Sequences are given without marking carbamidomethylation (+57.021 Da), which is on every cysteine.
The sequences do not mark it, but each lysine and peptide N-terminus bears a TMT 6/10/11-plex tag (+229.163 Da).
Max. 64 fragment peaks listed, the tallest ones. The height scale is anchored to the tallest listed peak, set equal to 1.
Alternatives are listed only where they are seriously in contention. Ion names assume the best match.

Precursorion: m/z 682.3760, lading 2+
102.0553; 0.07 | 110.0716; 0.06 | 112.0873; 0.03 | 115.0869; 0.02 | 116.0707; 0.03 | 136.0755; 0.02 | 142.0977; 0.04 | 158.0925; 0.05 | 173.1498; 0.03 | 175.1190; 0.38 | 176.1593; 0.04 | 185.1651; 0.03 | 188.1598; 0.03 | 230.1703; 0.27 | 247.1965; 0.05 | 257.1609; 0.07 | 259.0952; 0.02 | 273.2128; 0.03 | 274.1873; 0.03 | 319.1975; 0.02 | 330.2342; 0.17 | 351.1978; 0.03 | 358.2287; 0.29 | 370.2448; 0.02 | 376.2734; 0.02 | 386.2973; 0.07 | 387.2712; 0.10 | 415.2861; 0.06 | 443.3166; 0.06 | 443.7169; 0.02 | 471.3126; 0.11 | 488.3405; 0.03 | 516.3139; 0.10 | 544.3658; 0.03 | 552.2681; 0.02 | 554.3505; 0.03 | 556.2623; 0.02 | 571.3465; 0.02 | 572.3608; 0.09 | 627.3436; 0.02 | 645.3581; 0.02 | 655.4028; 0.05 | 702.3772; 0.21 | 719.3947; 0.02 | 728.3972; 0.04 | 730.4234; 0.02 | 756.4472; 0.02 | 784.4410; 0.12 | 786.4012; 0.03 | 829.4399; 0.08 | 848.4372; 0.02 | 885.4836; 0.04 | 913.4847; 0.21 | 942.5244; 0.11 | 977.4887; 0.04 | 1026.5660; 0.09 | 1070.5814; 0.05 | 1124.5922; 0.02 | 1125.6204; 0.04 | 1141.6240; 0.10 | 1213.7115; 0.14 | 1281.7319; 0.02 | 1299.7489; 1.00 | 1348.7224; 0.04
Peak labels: 175.1190 (y1 +R); 274.1873 (y2 +V); 387.2712 (y3 +L); 516.3139 (y4 +E); 645.3581 (y5 +E); 358.2287 (b1 +Q); 471.3126 (b2 +I); 572.3608 (b3 +T); 719.3947 (b4 +M(+15.99)); 848.4372 (b5 +E); 977.4887 (b6 +E); 158.0925 (y1-NH3); 257.1609 (y2-NH3); 370.2448 (y3-NH3); 627.3436 (y5-H2O); 728.3972 (y6-CH4SO); 829.4399 (y7-CH4SO); 942.5244 (y8-CH4SO); 554.3505 (b3-H2O); 784.4410 (b5-CH4SO); 913.4847 (b6-CH4SO); 1026.5660 (b7-CH4SO); 330.2342 (a1); 443.3166 (a2); 544.3658 (a3); 102.0553 (imm(E)); 112.0873 (imm(R-NH3)); 230.1703 (tag ion)
Rank 1: QITM(+15.99)EELVR
Confidence: 0.99
Close rivals: none
Chemical formula: C55[13C]4H103N14[15N]O19S
Monoisotopic mass: 1362.7380 Da
Mass error: -0.4 ppm
Order not shown by the fragments: none

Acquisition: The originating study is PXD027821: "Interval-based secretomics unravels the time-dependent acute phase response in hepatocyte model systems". The sample analysed here came from Homo sapiens. Conditions of this sample: material: secretome (cell culture supernatant). Protein cleavage by trypsin. The instrument used was Q Exactive.